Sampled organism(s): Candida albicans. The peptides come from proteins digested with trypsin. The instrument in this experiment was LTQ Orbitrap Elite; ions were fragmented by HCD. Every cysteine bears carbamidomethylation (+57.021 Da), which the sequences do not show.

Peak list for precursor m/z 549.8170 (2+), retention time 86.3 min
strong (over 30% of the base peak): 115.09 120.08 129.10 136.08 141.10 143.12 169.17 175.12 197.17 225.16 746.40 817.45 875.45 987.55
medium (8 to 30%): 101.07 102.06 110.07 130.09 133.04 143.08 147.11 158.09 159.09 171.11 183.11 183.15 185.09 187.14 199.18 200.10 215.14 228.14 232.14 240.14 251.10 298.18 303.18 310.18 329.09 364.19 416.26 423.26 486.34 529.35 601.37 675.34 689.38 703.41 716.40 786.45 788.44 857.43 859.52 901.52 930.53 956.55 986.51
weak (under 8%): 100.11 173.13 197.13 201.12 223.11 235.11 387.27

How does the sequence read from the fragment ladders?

The precursor, m/z 549.8170 with charge state 2+, has neutral mass 1097.619 Da.

Stepping through the y ions from the C-terminus, beginning from water plus a proton (19.018):
y1 147.11: +128.09 = K
y2 310.18: +163.07 = Y
y3 423.26: +113.08 = L/I
y(n) 786.45: +363.19 = a stretch of undetermined residues
y(n) 956.55: +170.10 = a gap that fits A + V, or G + L/I (order open)
Taking the last y ion from MH+ leaves 142.08 = tentatively A + A

b ions: N-terminus first, starting mass one proton (1.007):
b2 143.08: +142.07 = tentatively A + A
b3 200.10: +57.02 = G

Joining the ladders at b 200.10 and y 786.45: 113.08 = L/I

Reading, N- to C-terminus: (142.07 Da)GL(363.19 Da)LYK (unresolved stretches are given as masses). L stands for leucine or isoleucine, which have the same mass.

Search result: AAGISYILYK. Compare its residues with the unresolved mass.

AA weighs 142.074, for the gap of 142.07.
SYI weighs 363.179, for the gap of 363.19.
The peptide's calculated mass is 1097.612 Da.

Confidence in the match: 0.99
Peak labels: {"147.11": "y1 +K", "310.18": "y2 +Y", "423.26": "y3 +L", "786.45": "y6 +SYI", "956.55": "y8 +GI", "143.08": "b2 +AA", "200.10": "b3 +G", "129.10": "y1-H2O", "130.09": "y1-NH3", "115.09": "a2", "136.08": "immonium Y"}